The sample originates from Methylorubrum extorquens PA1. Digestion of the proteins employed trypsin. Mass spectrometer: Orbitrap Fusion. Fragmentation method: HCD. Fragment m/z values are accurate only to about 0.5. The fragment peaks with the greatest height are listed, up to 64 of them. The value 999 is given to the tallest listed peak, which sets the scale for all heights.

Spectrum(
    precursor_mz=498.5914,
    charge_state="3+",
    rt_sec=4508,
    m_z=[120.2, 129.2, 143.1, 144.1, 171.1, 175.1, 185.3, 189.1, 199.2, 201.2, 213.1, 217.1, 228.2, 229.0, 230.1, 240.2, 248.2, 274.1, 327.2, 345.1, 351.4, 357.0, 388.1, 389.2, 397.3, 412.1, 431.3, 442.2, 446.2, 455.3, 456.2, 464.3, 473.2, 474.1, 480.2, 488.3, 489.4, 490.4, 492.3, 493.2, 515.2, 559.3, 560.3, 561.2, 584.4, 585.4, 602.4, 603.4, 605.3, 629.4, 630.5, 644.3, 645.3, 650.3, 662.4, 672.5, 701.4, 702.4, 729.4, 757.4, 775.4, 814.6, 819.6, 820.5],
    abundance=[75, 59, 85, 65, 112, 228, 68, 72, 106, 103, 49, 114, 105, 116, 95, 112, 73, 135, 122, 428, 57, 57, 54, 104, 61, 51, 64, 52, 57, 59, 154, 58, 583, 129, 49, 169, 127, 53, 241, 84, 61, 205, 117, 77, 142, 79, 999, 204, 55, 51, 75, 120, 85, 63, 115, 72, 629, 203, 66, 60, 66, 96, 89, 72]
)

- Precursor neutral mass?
  In daltons, 1492.752, from (m/z − 1.00728) × 3.

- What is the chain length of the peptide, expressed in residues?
  It contains 13 residues.

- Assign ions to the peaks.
  y1 +R = 175.1, y2 +V = 274.1, y4 +QA = 473.2, y5 +E = 602.4, y6 +V = 701.4, y6++ = 351.4, b2 +DT = 217.1, b3 +Q = 345.1, b4 +F = 492.3, b7++ +STI = 397.3, y4-H2O = 455.3, y4-NH3 = 456.2, y5-H2O = 584.4, b7-H2O++ = 388.1, a2 = 189.1, y3-H2O or b3-H2O = 327.2, b4 13C = 493.2, y5 13C = 603.4, y6 13C = 702.4

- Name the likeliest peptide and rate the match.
  DTQFSTIVEQAVR, probability 99%